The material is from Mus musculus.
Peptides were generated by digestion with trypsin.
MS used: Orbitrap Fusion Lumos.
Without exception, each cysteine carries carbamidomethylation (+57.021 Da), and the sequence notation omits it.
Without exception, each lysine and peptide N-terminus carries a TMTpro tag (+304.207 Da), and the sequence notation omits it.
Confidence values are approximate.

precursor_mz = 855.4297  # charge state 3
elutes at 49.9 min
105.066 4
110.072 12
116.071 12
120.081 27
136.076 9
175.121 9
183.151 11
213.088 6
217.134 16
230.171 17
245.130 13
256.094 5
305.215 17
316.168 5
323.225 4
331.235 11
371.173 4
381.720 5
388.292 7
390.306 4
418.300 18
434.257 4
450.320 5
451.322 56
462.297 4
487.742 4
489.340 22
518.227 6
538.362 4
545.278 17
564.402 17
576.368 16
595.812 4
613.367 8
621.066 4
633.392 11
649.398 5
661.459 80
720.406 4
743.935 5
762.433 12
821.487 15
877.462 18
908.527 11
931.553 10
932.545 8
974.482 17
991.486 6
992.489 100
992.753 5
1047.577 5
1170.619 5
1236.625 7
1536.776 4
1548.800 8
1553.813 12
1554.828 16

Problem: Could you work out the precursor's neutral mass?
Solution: (m/z − 1.00728) × 3 = 2563.267 Da.

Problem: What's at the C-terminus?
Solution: K, lysine.

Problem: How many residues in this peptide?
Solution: 18 residues.

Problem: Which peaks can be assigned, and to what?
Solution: 451.32 (y1), 564.40 (y2), 661.46 (y3), 331.24 (y3^2+), 821.49 (y4), 908.53 (y5), 1170.62 (y7), 418.30 (b1), 489.34 (b2), 576.37 (b3), 633.39 (b4), 762.43 (b5), 877.46 (b6), 992.49 (b7), 1236.63 (b9), 974.48 (b7-H2O), 390.31 (a1), 213.09 (int(DP)), 217.13 (int(PF-CO)), 245.13 (int(PF)), 316.17 (int(PFA)), 518.23 (int(PFASD)), 120.08 (imm F), 305.22 (tag ion)

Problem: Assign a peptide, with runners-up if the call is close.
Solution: LASGEDDPFASDFSCPIK
Confidence: good
Alternative assignments: none in contention

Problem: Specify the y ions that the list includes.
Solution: y1, y2, y3, y4, y5 and y7.

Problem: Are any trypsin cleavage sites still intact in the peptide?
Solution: No.

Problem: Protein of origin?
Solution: Nuclear pore complex protein Nup88 (Nup88, Q8CEC0), residues 378 to 395 (shared; other genes: 1).